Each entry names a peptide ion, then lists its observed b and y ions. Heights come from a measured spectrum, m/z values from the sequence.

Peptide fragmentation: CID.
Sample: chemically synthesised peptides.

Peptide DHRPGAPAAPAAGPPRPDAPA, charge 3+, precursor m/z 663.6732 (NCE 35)
[258.1448,1] <y(3)>
[366.1828,1] <b(7)^2+>
[401.7014,5] <b(8)^2+>
[409.1942,2] <b(3)>
[410.7192,25] <y(8)^2+>
[437.2199,20] <b(9)^2+>
[439.2299,3] <y(9)^2+>
[470.2245,3] <y(5)>
[485.7463,8] <b(10)^2+>
[521.2649,21] <b(11)^2+>
[556.7834,57] <b(12)^2+>
[558.7935,66] <y(12)^2+>
[563.2685,2] <b(5)>
[585.2941,100] <b(13)^2+>
[594.3120,6] <y(13)^2+>
[634.3056,17] <b(6)>
[678.3569,2] <y(15)^2+>
[723.3784,6] <y(7)>
[760.3975,9] <b(16)^2+>
[790.9126,5] <y(18)^2+>
[802.3954,5] <b(8)>
[808.9238,2] <b(17)^2+>
[820.4312,50] <y(8)>
[866.4373,6] <b(18)^2+>
[868.9632,3] <y(19)^2+>
[873.4326,39] <b(9)>
[877.4526,47] <y(9)>
[901.9559,46] <b(19)^2+>
[948.4897,11] <y(10)>
[1019.5269,3] <y(11)>
[1041.5225,2] <b(11)>
[1112.5596,3] <b(12)>
[1116.5796,8] <y(12)>
[1169.5811,9] <b(13)>

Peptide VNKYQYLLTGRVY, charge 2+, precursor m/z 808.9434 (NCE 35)
[281.1496,1] <y(2)>
[342.2136,8] <b(3)>
[354.7056,1] <y(6)^2+>
[437.2507,7] <y(3)>
[455.2451,3] <b(7)^2+>
[494.2722,45] <y(4)>
[505.2769,30] <b(4)>
[562.3110,8] <b(9)^2+>
[595.3198,79] <y(5)>
[633.3355,15] <b(5)>
[668.8723,91] <b(11)^2+>
[702.3877,60] <y(11)^2+>
[708.4039,79] <y(6)>
[718.4064,83] <b(12)^2+>
[759.4092,19] <y(12)^2+>
[796.3988,11] <b(6)>
[821.4880,57] <y(7)>
[909.4828,32] <b(7)>
[984.5513,84] <y(8)>
[1022.5670,38] <b(8)>
[1112.6099,100] <y(9)>
[1123.6146,25] <b(9)>
[1180.6361,5] <b(10)>
[1275.6732,94] <y(10)>
[1336.7372,4] <b(11)>
[1403.7682,8] <y(11)>

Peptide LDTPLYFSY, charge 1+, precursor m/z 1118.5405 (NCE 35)
[416.1816,1] <y(3)>
[427.2187,3] <b(4)>
[540.3028,7] <b(5)>
[579.2449,8] <y(4)>
[692.3290,2] <y(5)>
[703.3661,60] <b(6)>
[789.3818,100] <y(6)>
[850.4345,91] <b(7)>
[890.4294,29] <y(7)>
[937.4666,70] <b(8)>

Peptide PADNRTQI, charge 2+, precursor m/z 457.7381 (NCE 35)
[132.1019,1] <y(1)>
[169.0972,19] <b(2)>
[260.1605,2] <y(2)>
[277.6377,1] <b(5)^2+>
[284.1241,22] <b(3)>
[328.1616,4] <b(6)^2+>
[361.2082,7] <y(3)>
[392.1908,100] <b(7)^2+>
[398.1670,3] <b(4)>
[409.2118,2] <y(7)^2+>
[517.3093,5] <y(4)>
[554.2681,16] <b(5)>
[631.3522,27] <y(5)>
[655.3158,11] <b(6)>
[746.3792,82] <y(6)>
[783.3744,14] <b(7)>
[817.4163,39] <y(7)>

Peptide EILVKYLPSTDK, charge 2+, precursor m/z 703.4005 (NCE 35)
[243.1339,13] <b(2)>
[262.1397,2] <y(2)>
[356.2180,23] <b(3)>
[363.1874,4] <y(3)>
[450.2195,2] <y(4)>
[455.2864,9] <b(4)>
[476.2609,13] <y(8)^2+>
[525.7951,8] <y(9)^2+>
[547.2722,70] <y(5)>
[582.3372,32] <y(10)^2+>
[583.3813,17] <b(5)>
[638.8792,28] <y(11)^2+>
[660.3563,32] <y(6)>
[746.4447,13] <b(6)>
[823.4196,100] <y(7)>
[859.5287,28] <b(7)>
[951.5146,85] <y(8)>
[1050.5830,32] <y(9)>
[1163.6670,11] <y(10)>
[1259.6882,9] <b(11)>

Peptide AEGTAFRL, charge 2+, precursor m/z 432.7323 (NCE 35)
[132.1019,2] <y(1)>
[201.0870,42] <b(2)>
[258.1085,6] <b(3)>
[288.2030,10] <y(2)>
[304.1818,3] <y(5)^2+>
[332.6925,3] <y(6)^2+>
[359.1561,16] <b(4)>
[367.1850,21] <b(7)^2+>
[397.2138,4] <y(7)^2+>
[506.3085,32] <y(4)>
[577.2617,2] <b(6)>
[607.3562,8] <y(5)>
[664.3777,100] <y(6)>
[733.3628,7] <b(7)>

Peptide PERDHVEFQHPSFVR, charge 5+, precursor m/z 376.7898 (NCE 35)
[175.1190,3] <y(1)>
[249.6190,1] <b(4)^2+>
[274.1874,6] <y(2)>
[288.4717,19] <b(7)^3+>
[303.1739,100] <y(5)^2+>
[318.1484,30] <b(5)^2+>
[339.8470,2] <y(8)^3+>
[367.6826,11] <b(6)^2+>
[421.2558,10] <y(3)>
[425.8670,39] <b(10)^3+>
[432.2039,11] <b(7)^2+>
[435.7327,2] <y(7)^2+>
[487.2286,8] <b(12)^3+>
[498.2307,2] <b(4)>
[505.7382,6] <b(8)^2+>
[508.2878,10] <y(4)>
[509.2669,24] <y(8)^2+>
[569.7675,42] <b(9)^2+>
[573.7881,6] <y(9)^2+>
[605.3406,6] <y(5)>
[635.2896,2] <b(5)>
[638.2969,1] <b(10)^2+>

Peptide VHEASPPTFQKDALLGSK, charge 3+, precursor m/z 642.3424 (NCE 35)
[237.1346,17] <b(2)>
[291.1663,1] <y(3)>
[366.1772,10] <b(3)>
[404.2504,1] <y(4)>
[437.2143,2] <b(4)>
[524.2463,3] <b(5)>
[553.8138,2] <y(10)^2+>
[588.3715,3] <y(6)>
[669.3279,1] <b(12)^2+>
[701.3904,31] <y(13)^2+>
[703.3985,6] <y(7)>
[704.8464,2] <b(13)^2+>
[744.9065,15] <y(14)^2+>
[780.4250,28] <y(15)^2+>
[817.9305,3] <b(15)^2+>
[819.3995,1] <b(8)>
[831.4935,4] <y(8)>
[844.9464,100] <y(16)^2+>
[846.4412,22] <b(16)^2+>
[959.5520,2] <y(9)>
[1094.5265,1] <b(10)>

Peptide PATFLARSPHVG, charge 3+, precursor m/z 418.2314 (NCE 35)
[169.0972,6] <b(2)>
[175.1077,8] <y(2)>
[270.1448,2] <b(3)>
[312.1666,1] <y(3)>
[362.1985,1] <y(7)^2+>
[379.2214,2] <b(7)^2+>
[409.2194,3] <y(4)>
[471.2638,5] <b(9)^2+>
[492.2747,8] <y(9)^2+>
[496.2514,2] <y(5)>
[530.2973,13] <b(5)>
[539.7933,100] <b(10)^2+>
[542.7985,42] <y(10)^2+>
[578.3171,27] <y(11)^2+>
[723.3896,2] <y(7)>
[836.4737,1] <y(8)>
[844.4676,1] <b(8)>

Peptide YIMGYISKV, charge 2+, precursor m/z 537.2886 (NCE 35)
[246.1812,4] <y(2)>
[277.1547,34] <b(2)>
[333.2133,6] <y(3)>
[399.2149,4] <y(7)^2+>
[408.1952,6] <b(3)>
[446.2973,8] <y(4)>
[465.2166,4] <b(4)>
[478.7491,19] <b(8)^2+>
[609.3607,5] <y(5)>
[628.2800,19] <b(5)>
[666.3821,26] <y(6)>
[741.3640,14] <b(6)>
[797.4226,100] <y(7)>
[828.3961,14] <b(7)>
[910.5067,2] <y(8)>
[956.4910,17] <b(8)>

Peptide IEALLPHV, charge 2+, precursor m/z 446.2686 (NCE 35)
[243.1339,52] <b(2)>
[255.1452,4] <y(2)>
[314.1711,15] <b(3)>
[352.1979,20] <y(3)>
[387.7291,14] <b(7)^2+>
[389.7265,2] <y(7)^2+>
[427.2551,13] <b(4)>
[465.2820,18] <y(4)>
[540.3392,7] <b(5)>
[578.3661,15] <y(5)>
[649.4032,100] <y(6)>
[774.4509,3] <b(7)>
[778.4457,7] <y(7)>

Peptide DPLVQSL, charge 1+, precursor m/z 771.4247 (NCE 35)
[326.1711,55] <b(3)>
[347.1925,30] <y(3)>
[425.2395,95] <b(4)>
[446.2609,9] <y(4)>
[553.2980,98] <b(5)>
[559.3450,3] <y(5)>
[640.3301,100] <b(6)>
[656.3978,5] <y(6)>

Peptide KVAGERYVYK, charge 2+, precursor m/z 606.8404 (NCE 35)
[228.1707,3] <b(2)>
[299.2078,2] <b(3)>
[310.1761,18] <y(2)>
[402.7218,1] <b(7)^2+>
[409.2445,2] <y(3)>
[452.2560,7] <b(8)^2+>
[457.7402,2] <y(7)^2+>
[485.2718,6] <b(5)>
[493.2587,21] <y(8)^2+>
[533.7877,31] <b(9)^2+>
[542.7929,100] <y(9)^2+>
[572.3079,4] <y(4)>
[641.3729,3] <b(6)>
[728.4090,11] <y(5)>
[804.4363,3] <b(7)>
[857.4516,12] <y(6)>
[903.5047,36] <b(8)>
[914.4730,15] <y(7)>
[985.5101,58] <y(8)>
[1066.5680,25] <b(9)>
[1084.5786,28] <y(9)>

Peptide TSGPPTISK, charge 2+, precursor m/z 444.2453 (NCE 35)
[147.1128,2] <y(1)>
[189.0870,29] <b(2)>
[234.1448,6] <y(2)>
[246.1084,2] <b(3)>
[321.6947,9] <y(6)^2+>
[343.1612,1] <b(4)>
[350.2054,26] <y(7)^2+>
[393.7214,7] <y(8)^2+>
[541.2617,1] <b(6)>
[545.3293,7] <y(5)>
[642.3821,18] <y(6)>
[654.3457,4] <b(7)>
[699.4036,100] <y(7)>
[741.3777,2] <b(8)>
[786.4356,4] <y(8)>